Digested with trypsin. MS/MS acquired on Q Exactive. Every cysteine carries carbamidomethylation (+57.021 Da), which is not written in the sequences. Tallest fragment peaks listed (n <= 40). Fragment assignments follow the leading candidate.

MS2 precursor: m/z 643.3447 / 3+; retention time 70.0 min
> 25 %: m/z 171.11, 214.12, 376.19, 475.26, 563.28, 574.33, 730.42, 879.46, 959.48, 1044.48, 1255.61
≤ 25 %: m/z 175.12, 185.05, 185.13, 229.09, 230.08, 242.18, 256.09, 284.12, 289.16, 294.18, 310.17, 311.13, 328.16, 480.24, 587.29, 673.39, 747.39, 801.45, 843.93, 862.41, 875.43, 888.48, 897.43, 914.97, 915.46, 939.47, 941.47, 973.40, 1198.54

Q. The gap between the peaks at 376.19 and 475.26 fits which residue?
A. The distance between the peaks is 99.07, which fits the residue mass of valine (V), 99.07.

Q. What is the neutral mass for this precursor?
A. M = (m/z − 1.00728) × 3 = 1927.012 Da.

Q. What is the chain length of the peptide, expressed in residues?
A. It contains 20 residues.

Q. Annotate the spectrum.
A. 175.12 y1; 289.16 y3; 376.19 y4; 475.26 y5; 574.33 y6; 673.39 y7; 730.42 y8; 801.45 y9; 888.48 y10; 843.93 y17^2+; 879.46 y18^2+; 914.97 y19^2+; 171.11 b2; 939.47 b9; 1255.61 b13

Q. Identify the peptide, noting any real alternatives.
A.
1) VAASDRPELTSAGVVVSGGR - 0.99

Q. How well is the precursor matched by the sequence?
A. The calculated value is m/z 643.3447, and the resulting error is 0.0 ppm.

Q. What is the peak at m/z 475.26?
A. That peak, m/z 475.26, is y5: the last 5 residues (VSGGR), charge 1+.

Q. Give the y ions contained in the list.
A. y1, y3, y4, y5, y6, y7, y8, y9, y10, y17, y18 and y19.